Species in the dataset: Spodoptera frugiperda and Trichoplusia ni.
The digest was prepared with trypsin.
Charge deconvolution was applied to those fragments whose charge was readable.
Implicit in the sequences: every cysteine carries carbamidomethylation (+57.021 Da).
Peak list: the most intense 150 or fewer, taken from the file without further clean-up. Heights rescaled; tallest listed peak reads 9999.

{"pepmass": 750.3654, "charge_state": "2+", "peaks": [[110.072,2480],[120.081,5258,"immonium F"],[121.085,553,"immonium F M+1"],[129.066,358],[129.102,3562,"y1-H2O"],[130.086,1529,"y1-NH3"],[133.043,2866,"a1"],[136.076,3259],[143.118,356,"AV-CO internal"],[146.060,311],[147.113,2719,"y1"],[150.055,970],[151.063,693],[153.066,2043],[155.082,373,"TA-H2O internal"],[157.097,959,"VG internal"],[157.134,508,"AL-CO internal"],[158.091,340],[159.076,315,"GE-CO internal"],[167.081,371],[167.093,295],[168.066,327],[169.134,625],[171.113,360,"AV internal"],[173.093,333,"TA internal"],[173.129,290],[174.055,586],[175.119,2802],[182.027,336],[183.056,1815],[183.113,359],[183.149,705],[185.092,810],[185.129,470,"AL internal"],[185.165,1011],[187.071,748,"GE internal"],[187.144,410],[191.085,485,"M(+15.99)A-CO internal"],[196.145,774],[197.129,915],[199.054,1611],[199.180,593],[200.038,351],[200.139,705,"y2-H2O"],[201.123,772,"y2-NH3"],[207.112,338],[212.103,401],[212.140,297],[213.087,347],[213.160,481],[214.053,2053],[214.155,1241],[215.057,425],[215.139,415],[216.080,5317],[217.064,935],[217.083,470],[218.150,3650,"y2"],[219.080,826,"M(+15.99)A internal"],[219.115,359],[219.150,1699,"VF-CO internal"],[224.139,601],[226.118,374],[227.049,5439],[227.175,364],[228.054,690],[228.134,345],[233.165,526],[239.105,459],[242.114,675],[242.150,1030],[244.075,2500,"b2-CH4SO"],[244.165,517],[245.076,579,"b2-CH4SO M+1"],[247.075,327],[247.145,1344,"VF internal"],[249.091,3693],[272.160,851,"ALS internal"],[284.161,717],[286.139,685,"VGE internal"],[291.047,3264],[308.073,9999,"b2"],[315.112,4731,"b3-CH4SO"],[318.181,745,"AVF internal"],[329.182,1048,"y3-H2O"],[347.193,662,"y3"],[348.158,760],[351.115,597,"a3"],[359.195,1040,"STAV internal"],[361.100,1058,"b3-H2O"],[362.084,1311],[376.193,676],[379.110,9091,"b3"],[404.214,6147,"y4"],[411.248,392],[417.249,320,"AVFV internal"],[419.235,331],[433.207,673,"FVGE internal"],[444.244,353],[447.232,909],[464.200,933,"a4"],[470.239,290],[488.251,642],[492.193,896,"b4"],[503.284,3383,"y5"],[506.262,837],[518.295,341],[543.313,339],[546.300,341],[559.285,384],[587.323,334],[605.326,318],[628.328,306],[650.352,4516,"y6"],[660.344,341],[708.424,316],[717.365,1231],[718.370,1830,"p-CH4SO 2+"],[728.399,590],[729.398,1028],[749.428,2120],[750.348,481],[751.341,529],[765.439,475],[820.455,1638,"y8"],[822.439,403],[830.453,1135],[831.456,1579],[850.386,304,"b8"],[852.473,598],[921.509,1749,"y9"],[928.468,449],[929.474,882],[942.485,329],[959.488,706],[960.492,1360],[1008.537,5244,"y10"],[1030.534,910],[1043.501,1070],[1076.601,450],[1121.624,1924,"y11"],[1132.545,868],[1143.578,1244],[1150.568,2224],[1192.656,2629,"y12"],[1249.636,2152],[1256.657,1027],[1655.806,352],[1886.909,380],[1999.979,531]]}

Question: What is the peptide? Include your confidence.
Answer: CM(+15.99)ALSTAVFVGEAK
Match confidence: 0.99

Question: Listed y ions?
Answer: y1, y2, y3, y4, y5, y6, y8, y9, y10, y11 and y12.

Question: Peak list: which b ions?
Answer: b2, b3, b4 and b8.